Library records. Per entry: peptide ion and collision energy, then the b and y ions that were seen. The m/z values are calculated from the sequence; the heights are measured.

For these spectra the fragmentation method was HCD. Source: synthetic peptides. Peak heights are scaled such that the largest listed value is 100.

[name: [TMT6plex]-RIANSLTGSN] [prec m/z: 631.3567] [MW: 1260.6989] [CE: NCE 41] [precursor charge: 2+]
#M/Z,Height,annotation
133.061,100,y1
220.093,46,y2
277.114,6,y3
378.162,5,y4
386.237,82,b5 2+
442.779,53,b6 2+
493.303,35,b7 2+
521.814,50,b8 2+
565.330,14,b9 2+
570.393,10,b3
684.435,30,b4
771.467,73,b5
884.552,31,b6
985.599,14,b7
1042.621,20,b8
1129.653,5,b9
END

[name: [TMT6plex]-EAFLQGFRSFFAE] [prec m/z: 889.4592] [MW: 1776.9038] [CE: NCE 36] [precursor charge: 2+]
#M/Z,Height,annotation
148.060,10,y1
219.098,13,y2
359.213,100,b1
366.166,6,y3
430.250,65,b2
577.318,76,b3
589.830,40,b8 2+
633.346,12,b9 2+
690.402,51,b4
706.880,24,b10 2+
756.367,8,y6
780.414,54,b11 2+
815.933,41,b12 2+
818.461,44,b5
903.436,7,y7
960.457,25,y8
1022.551,16,b7
1088.516,24,y9
1201.600,26,y10
1348.668,20,y11
1419.706,34,y12
END

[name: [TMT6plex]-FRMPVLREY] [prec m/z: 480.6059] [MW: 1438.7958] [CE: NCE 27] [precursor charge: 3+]
#M/Z,Height,annotation
182.081,15,y1
267.173,77,b2 2+
332.694,31,b3 2+
377.239,23,b1
388.719,15,y6 2+
430.754,15,b5 2+
487.296,31,b6 2+
580.309,38,y4
679.377,23,y5
776.430,100,y6
907.471,23,y7
END

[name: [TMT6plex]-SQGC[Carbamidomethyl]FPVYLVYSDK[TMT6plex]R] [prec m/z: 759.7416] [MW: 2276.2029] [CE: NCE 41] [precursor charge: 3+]
#M/Z,Height,annotation
175.119,33,y1
266.692,57,y2 2+
317.202,14,b1
445.261,16,b2
498.787,4,y6 2+
502.282,21,b3
532.377,53,y2
555.329,3,y7 2+
636.861,5,y8 2+
662.313,81,b4
734.436,13,y4
734.922,12,y10 2+
809.381,100,b5
897.499,21,y5
906.434,9,b6
996.568,18,y6
1005.503,36,b7
1052.053,4,b14 2+
1109.652,21,y7
1168.566,17,b8
1272.715,24,y8
1281.650,5,b9
1371.783,5,y9
1468.836,23,y10
END

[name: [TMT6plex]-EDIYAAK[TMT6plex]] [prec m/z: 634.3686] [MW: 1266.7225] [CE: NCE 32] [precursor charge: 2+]
#M/Z,Height,annotation
359.213,25,b1
376.276,31,y1
447.313,29,y2
474.240,100,b2
518.350,33,y3
587.324,32,b3
681.413,39,y4
750.387,22,b4
794.497,48,y5
821.424,18,b5
892.461,14,b6
909.524,19,y6
END

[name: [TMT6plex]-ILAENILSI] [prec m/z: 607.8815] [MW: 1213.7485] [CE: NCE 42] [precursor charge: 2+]
#M/Z,Height,annotation
132.102,8,y1
219.134,16,y2
343.254,20,b1
456.338,24,b2
527.375,30,b3
656.418,53,b4
770.461,100,b5
883.545,12,b6
END

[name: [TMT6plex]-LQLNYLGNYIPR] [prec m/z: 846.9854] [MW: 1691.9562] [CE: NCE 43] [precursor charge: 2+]
#M/Z,Height,annotation
175.119,54,y1
272.172,79,y2
343.254,100,b1
385.256,15,y3
471.313,94,b2
548.319,9,y4
584.397,35,b3
662.362,8,y5
698.440,95,b4
719.383,22,y6
832.468,12,y7
861.503,68,b5
974.587,19,b6
995.531,14,y8
1031.609,21,b7
1109.574,18,y9
1145.652,37,b8
1222.658,10,y10
1308.715,7,b9
1350.716,18,y11
END

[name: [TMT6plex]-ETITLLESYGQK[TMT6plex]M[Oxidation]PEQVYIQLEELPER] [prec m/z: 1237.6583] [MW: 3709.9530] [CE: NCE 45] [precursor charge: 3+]
#M/Z,Height,annotation
175.119,50,y1
304.162,1,y2
322.174,2,y5 2+
359.213,81,b1
401.214,37,y3
460.260,100,b2
514.298,50,y4
573.345,63,b3
643.341,25,y5
674.392,100,b4
772.384,11,y6
787.476,68,b5
885.468,12,y7
900.560,35,b6
911.522,11,b12 2+
1013.526,13,y8
1029.603,29,b7
1116.635,14,b8
1126.610,11,y9
1279.698,3,b9
1289.674,17,y10
1336.720,5,b10
1388.742,5,y11
1464.778,6,b11
1516.801,5,y12
1742.896,8,y14
END

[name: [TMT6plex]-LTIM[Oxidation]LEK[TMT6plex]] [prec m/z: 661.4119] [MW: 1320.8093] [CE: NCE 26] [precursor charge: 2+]
#M/Z,Height,annotation
343.254,100,b1
376.276,79,y1
444.302,57,b2
505.318,33,y2
557.386,51,b3
618.402,36,y3
704.421,19,b4
765.438,36,y4
817.505,15,b5
878.522,22,y5
946.548,28,b6
979.570,58,y6
END

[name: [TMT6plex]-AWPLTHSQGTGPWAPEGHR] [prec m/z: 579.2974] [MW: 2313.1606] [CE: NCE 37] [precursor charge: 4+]
#M/Z,Height,annotation
175.119,19,y1
298.151,51,y5 2+
301.207,7,b1
312.178,2,y2
333.670,4,y6 2+
369.199,34,y3
468.269,7,b6 2+
487.287,15,b2
498.242,25,y4
511.785,12,b7 2+
575.814,10,b8 2+
584.339,1,b3
595.295,100,y5
604.325,15,b9 2+
654.849,7,b10 2+
666.332,19,y6
683.359,56,b11 2+
697.423,8,b4
731.886,5,b12 2+
798.471,10,b5
824.925,3,b13 2+
852.411,4,y7
860.444,2,b14 2+
935.530,4,b6
1022.562,2,b7
END

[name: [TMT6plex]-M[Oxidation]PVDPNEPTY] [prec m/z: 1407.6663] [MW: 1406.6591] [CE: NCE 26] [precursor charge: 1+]
#M/Z,Height,annotation
377.206,14,b1
380.182,3,y3
573.327,12,b3
688.354,100,b4
720.320,13,y6
835.347,3,y7
899.449,6,b6
1028.492,36,b7
1031.468,32,y9
1226.592,4,b9
END

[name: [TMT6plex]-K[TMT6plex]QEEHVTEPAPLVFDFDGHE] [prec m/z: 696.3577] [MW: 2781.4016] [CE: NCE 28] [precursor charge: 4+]
#M/Z,Height,annotation
148.060,8,y1
285.119,3,y2
342.141,6,y3
433.669,3,y7 2+
437.587,7,b7 3+
457.168,6,y4
480.601,28,b8 3+
512.952,35,b9 3+
536.631,52,b10 3+
555.819,16,b5 2+
568.982,26,b11 3+
588.272,47,y10 2+
604.236,11,y5
605.353,20,b6 2+
606.677,16,b12 3+
639.700,4,b13 3+
655.877,13,b7 2+
672.317,4,y12 2+
719.263,22,y6
720.398,59,b8 2+
768.925,12,b9 2+
804.443,100,b10 2+
866.332,41,y7
909.512,13,b12 2+
965.400,20,y8
1078.484,7,y9
1175.537,17,y10
END

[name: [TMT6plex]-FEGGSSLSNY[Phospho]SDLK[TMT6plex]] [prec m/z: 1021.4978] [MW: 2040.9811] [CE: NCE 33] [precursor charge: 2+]
#M/Z,Height,annotation
376.276,48,y1
377.239,24,b1
489.360,100,y2
506.281,41,b2
563.303,11,b3
604.387,8,y3
620.324,10,b4
691.419,11,y4
707.356,14,b5
794.388,16,b6
833.382,2,y13 2+
907.472,23,b7
934.448,7,y5
994.504,12,b8
1048.491,8,y6
1108.547,6,b9
1135.523,20,y7
1248.607,6,y8
1335.640,6,y9
1351.577,4,b10
1422.672,3,y10
1438.609,4,b11
1479.693,4,y11
1536.714,12,y12
1553.636,29,b12
1665.757,4,y13
1666.720,8,b13
END